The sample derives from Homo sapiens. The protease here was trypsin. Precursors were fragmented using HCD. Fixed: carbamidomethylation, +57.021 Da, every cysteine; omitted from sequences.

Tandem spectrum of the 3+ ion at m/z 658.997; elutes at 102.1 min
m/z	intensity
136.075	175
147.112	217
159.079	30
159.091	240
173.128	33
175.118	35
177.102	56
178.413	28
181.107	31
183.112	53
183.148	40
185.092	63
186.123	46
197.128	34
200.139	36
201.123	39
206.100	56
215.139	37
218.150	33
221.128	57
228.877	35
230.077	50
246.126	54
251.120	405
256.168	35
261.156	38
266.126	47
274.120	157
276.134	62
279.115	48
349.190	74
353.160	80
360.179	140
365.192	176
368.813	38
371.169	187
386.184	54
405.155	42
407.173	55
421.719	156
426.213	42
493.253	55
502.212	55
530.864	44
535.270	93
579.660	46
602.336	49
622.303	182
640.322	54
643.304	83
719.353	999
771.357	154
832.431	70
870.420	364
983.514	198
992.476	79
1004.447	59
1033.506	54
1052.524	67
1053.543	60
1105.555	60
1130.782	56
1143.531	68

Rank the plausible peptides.
* MFQVHQVLCIPSWMAK | 0.99

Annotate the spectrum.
{"147.112": "y1 +K", "218.150": "y2 +A", "349.190": "y3 +M", "535.270": "y4 +W", "622.303": "y5 +S", "719.353": "y6 +P", "360.179": "y6++", "832.431": "y7 +I", "992.476": "y8 +C", "1105.555": "y9 +L", "279.115": "b2 +MF", "407.173": "b3 +Q", "643.304": "b5 +VH", "771.357": "b6 +Q", "386.184": "b6++", "870.420": "b7 +V", "983.514": "b8 +L", "1143.531": "b9 +C", "200.139": "y2-H2O", "201.123": "y2-NH3", "251.120": "a2", "185.092": "internal-PS", "246.126": "internal-LC-CO", "266.126": "internal-HQ", "274.120": "internal-LC", "276.134": "internal-FQ", "353.160": "internal-PSW-H2O", "365.192": "internal-QVH", "371.169": "internal-PSW", "493.253": "internal-QVHQ", "502.212": "internal-PSWM", "159.091": "imm W"}

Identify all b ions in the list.
b2, b3, b5, b6, b7, b8 and b9.

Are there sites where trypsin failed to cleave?
The peptide contains none.